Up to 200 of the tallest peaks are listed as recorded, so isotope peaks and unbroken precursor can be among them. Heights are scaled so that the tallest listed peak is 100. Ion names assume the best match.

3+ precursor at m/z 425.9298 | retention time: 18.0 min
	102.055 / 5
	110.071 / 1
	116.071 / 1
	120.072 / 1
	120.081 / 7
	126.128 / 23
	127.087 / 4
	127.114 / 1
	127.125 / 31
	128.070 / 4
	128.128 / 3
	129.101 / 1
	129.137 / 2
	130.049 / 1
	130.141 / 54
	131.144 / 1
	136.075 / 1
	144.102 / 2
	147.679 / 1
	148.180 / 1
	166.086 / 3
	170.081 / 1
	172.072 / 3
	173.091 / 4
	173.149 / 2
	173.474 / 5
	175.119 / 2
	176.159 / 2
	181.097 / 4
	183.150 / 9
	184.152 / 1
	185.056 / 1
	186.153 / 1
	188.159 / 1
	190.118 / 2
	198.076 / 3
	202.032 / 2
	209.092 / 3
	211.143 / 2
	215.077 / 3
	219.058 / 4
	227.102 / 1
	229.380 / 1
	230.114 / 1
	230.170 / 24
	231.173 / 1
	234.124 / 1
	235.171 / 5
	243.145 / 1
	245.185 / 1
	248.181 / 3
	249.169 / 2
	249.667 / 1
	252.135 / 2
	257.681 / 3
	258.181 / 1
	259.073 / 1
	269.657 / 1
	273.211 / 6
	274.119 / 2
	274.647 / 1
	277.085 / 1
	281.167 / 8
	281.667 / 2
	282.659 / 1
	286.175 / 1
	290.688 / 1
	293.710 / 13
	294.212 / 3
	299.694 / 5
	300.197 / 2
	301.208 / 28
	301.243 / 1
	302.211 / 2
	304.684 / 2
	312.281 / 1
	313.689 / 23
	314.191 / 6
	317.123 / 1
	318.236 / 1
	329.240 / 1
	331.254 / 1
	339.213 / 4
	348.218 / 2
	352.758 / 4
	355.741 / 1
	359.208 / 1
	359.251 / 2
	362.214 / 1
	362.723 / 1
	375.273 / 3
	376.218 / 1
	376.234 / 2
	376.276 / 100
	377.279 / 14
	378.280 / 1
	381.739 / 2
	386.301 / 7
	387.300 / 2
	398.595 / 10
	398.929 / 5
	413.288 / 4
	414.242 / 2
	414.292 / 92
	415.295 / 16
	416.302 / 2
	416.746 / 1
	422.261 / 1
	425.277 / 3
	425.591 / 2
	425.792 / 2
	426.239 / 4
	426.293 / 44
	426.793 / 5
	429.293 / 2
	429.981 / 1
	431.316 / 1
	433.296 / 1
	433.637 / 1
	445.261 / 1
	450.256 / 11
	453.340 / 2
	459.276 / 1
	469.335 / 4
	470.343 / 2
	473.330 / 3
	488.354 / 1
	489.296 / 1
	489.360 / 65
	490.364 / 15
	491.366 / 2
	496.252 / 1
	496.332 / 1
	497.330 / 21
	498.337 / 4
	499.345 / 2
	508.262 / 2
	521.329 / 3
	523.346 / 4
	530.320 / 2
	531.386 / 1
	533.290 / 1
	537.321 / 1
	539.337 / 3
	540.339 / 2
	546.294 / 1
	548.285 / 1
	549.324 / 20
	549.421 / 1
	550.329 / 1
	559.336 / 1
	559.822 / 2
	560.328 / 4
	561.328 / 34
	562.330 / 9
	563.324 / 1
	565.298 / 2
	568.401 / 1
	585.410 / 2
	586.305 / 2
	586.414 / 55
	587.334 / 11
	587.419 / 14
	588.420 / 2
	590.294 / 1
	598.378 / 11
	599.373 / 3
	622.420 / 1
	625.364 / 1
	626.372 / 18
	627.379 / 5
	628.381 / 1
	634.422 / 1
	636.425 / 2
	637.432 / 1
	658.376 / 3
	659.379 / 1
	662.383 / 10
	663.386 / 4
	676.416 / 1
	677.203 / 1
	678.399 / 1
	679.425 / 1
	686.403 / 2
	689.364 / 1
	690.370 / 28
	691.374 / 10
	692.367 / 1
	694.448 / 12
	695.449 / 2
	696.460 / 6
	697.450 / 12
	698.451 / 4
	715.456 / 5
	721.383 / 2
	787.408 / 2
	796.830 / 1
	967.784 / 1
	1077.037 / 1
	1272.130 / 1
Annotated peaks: y1 +K[+229.1629] at 376.276, y2 +L at 489.360, y2^2 at 245.185, y3 +P at 586.414, y3^2 at 293.710, y4 +E at 715.456, b1 +[+229.1629]-A at 301.208, b2 +L at 414.292, b3 +M[+15.9949] at 561.328, b4 +E at 690.370, y1-NH3 at 359.251, y3-H2O at 568.401, y4-H2O at 697.450, b3-CH4SO at 497.330, b4-CH4SO at 626.372, a1 at 273.211, a2 at 386.301, internal PL-CO at 183.150, internal EP-H2O at 209.092, internal PL at 211.143, internal EP at 227.102, internal M[+15.9949]E-H2O at 259.073, internal M[+15.9949]E at 277.085, E immonium at 102.055, tag ion at 230.170, tag reporter at 126.128, tag reporter at 127.125, tag reporter at 128.128, tag reporter at 129.137, tag reporter at 130.141, tag reporter at 131.144, internal PL-CO+i at 184.152, tag ion+i at 231.173, y3^2+i at 294.212, b1+i at 302.211, y1+i at 377.279, y1+2i at 378.280, a2+i at 387.300, b2+i at 415.295, b2+2i at 416.302, y2+i at 490.364, y2+2i at 491.366, b3-CH4SO+i at 498.337, b3-CH4SO+2i at 499.345, b3+i at 562.330, y3+i at 587.419, y3+2i at 588.420, b4-CH4SO+i at 627.379, b4-CH4SO+2i at 628.381, b4+i at 691.374, y4-H2O+i at 698.451
Match: [+229.1629]-ALM[+15.9949]EPLK[+229.1629]
How sure: 99%
Other candidates: none
Monoisotopic mass: 1274.7674 Da
Share of listed intensity explained: 64%
Bond coverage: 6 of 6
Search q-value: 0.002
Taxon: Chlamydomonas reinhardtii
Neutral mass: 1274.768 Da

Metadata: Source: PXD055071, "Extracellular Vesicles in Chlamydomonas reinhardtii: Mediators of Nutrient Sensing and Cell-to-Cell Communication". The sample analysed here came from Chlamydomonas reinhardtii. Sample details: material: extracellular vesicles from culture medium. The proteins were cleaved with trypsin. Fragmentation was carried out by HCD, with Orbitrap Fusion as the instrument.